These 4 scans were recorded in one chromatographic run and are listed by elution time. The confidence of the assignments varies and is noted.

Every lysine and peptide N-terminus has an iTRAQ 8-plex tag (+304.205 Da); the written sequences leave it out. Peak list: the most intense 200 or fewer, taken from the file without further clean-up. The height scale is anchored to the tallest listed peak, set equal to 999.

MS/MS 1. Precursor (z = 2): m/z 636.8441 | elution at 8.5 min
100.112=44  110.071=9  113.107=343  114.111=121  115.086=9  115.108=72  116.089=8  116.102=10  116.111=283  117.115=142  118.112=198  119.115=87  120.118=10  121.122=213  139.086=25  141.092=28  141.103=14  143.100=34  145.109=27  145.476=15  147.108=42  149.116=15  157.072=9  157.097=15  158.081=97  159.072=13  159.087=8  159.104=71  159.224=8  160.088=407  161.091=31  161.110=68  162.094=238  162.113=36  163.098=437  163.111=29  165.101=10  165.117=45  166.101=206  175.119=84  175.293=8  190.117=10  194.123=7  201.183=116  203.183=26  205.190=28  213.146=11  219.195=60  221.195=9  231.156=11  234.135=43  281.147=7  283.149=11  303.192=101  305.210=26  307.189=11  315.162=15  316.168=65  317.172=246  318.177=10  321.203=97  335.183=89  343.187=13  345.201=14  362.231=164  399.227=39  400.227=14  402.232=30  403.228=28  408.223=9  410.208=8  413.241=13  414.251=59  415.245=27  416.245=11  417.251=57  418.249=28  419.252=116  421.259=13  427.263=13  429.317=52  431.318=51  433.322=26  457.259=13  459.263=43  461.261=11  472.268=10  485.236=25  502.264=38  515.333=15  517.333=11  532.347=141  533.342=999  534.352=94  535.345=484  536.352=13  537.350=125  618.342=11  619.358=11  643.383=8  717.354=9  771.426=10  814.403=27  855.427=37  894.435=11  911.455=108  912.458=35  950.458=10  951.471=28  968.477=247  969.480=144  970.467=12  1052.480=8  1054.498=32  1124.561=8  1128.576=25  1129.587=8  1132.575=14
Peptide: GPPSQPTER - 55%
Matched peaks: tag reporter at 113.107 | tag reporter at 114.111 | tag reporter at 115.108 | tag reporter at 116.102 | tag reporter at 116.111 | tag reporter at 117.115 | tag reporter at 118.112 | tag reporter at 119.115 | tag reporter at 120.118 | tag reporter at 121.122 | y1 at 175.119 | cleaved tag at 305.210 | b1 at 362.231 | y4-NH3 at 485.236 | y4 at 502.264 | y6 at 717.354 | b5 at 771.426 | y7 at 814.403 | y8-NH3 at 894.435 | y8 at 911.455 | y8 13C at 912.458

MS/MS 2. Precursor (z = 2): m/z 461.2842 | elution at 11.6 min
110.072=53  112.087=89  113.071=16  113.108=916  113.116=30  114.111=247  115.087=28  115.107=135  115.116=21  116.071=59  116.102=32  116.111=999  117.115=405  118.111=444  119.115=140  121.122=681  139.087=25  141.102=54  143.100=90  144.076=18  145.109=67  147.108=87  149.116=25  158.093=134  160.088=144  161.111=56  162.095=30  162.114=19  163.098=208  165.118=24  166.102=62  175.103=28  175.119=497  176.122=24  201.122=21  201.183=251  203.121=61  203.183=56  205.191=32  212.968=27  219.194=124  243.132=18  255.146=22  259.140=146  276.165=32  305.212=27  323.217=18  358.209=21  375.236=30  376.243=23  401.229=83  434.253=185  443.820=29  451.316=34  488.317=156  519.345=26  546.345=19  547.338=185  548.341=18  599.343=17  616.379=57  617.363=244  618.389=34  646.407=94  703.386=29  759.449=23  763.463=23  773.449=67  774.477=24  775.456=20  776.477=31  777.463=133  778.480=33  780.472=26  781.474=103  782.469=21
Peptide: not identified

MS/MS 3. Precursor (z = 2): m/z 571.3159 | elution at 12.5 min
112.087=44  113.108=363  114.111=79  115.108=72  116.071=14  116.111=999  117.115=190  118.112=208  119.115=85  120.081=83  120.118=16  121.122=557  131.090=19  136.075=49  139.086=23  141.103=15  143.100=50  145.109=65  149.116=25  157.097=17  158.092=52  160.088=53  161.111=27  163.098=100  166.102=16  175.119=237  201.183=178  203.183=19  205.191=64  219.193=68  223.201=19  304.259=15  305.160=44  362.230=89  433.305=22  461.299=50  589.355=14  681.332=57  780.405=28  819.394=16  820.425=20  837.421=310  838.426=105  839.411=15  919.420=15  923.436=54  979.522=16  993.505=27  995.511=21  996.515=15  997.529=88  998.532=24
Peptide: unknown

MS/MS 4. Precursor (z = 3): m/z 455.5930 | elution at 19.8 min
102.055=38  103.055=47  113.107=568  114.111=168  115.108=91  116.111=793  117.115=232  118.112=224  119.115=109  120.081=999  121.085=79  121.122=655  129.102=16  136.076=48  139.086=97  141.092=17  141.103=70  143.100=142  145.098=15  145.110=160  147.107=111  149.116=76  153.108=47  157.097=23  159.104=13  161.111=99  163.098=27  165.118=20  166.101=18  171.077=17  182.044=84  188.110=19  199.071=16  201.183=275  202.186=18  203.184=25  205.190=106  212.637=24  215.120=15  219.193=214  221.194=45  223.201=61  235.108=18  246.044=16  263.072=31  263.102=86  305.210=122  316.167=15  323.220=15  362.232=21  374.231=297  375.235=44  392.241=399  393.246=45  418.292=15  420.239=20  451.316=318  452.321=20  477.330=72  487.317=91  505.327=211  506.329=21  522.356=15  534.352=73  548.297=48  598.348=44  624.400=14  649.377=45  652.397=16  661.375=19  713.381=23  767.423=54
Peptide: unassigned

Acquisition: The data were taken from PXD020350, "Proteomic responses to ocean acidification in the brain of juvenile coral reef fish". Biological source: Acanthochromis polyacanthus. Recorded for this sample: material: whole brain; time: juvenile, 5 weeks old; extract: protein, tryptic peptides, SCX fractionated; mixed channels: control and elevated CO2 (short-term, long-term, inter-generational) for sensitive and tolerant parental phenotypes. Cleaved with trypsin. The data come from Q Exactive HF.